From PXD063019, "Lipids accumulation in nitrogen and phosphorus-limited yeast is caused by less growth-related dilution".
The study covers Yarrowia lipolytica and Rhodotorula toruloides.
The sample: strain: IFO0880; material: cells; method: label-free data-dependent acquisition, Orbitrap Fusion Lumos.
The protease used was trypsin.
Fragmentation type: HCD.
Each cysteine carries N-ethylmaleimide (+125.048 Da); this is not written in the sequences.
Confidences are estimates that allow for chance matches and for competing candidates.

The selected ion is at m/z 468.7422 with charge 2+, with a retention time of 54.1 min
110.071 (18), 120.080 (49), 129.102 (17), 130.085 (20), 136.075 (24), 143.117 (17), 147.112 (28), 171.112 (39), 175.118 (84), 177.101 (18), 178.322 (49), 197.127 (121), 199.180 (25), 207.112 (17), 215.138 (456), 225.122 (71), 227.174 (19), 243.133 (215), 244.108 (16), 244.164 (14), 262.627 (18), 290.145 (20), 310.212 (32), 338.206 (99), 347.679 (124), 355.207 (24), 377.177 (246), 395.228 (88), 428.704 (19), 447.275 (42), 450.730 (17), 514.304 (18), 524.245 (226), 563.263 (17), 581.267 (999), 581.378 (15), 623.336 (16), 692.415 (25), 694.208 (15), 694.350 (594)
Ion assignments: y1 (175.12) | y2 (290.15) | y3 (377.18) | y4 (524.25) | y4^2+ (262.63) | y5 (581.27) | y6 (694.35) | y6^2+ (347.68) | b2 (243.13) | b2-H2O (225.12) | b3-H2O (338.21) | b4-H2O (395.23) | a2 (215.14) | int. LG-CO (143.12) | int. LG (171.11) | int. LL-CO (199.18) | int. LL (227.17) | immonium F (120.08)
Best hit: ELLGFSDR (confidence 99%)
Chemical formula: C41H65N11O14
Mass error: -1.5 ppm
Explained intensity: 85%
Bond coverage: 6 of 7
Precursor neutral mass: 935.470 Da